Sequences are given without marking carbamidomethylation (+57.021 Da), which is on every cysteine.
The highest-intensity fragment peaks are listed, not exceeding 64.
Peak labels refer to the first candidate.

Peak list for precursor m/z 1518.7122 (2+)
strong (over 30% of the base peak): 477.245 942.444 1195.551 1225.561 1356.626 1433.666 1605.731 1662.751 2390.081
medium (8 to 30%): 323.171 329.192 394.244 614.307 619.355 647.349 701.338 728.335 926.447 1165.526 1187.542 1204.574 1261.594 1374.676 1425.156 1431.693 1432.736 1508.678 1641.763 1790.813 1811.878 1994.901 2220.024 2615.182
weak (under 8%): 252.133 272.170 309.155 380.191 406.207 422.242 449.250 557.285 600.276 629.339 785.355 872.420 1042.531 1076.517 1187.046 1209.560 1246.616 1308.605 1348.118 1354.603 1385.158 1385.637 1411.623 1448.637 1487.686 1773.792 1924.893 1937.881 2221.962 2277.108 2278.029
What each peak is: 252.133 -> internal PGP, 272.170 -> y2, 309.155 -> internal GPPG, 323.171 -> internal PPGA, 329.192 -> y3, 380.191 -> internal QGPP, 394.244 -> a5, 406.207 -> internal PGPPG, 422.242 -> b5, 477.245 -> internal PGPPGA, 557.285 -> y5, 600.276 -> internal P[Oxidation]GPQGF, 614.307 -> y6, 619.355 -> a8, 629.339 -> b8-H2O, 647.349 -> b8, 701.338 -> y7, 942.444 -> y10, 1042.531 -> b12, 1195.551 -> y25++, 1225.561 -> y13, 1246.616 -> b14, 1348.118 -> y29-NH3++, 1354.603 -> y14, 1356.626 -> y29++, 1374.676 -> b15, 1411.623 -> y15, 1425.156 -> y31-NH3++, 1431.693 -> b16, 1433.666 -> y31++, 1508.678 -> y16, 1605.731 -> y17, 1662.751 -> y18, 1773.792 -> y19-NH3, 1790.813 -> y19, 1811.878 -> b20, 1937.881 -> y20, 1994.901 -> y21, 2220.024 -> y23, 2390.081 -> y25, 2615.182 -> y28
ID: GLPGPPGAP[Oxidation]GPQGFQGPPGEPGEP[Oxidation]GASGPMGPR
Estimated probability: 70%
Competing matches: n/a
Neutral mass: 3035.410 Da

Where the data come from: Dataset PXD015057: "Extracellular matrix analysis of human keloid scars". The sample under study is from Homo sapiens. Conditions of this sample: material: dermis (de-epithelialized skin); extract: 4 M guanidine hydrochloride (integral ECM fraction). The proteins were cleaved with trypsin. The mass spectrometer used for acquisition was Q Exactive.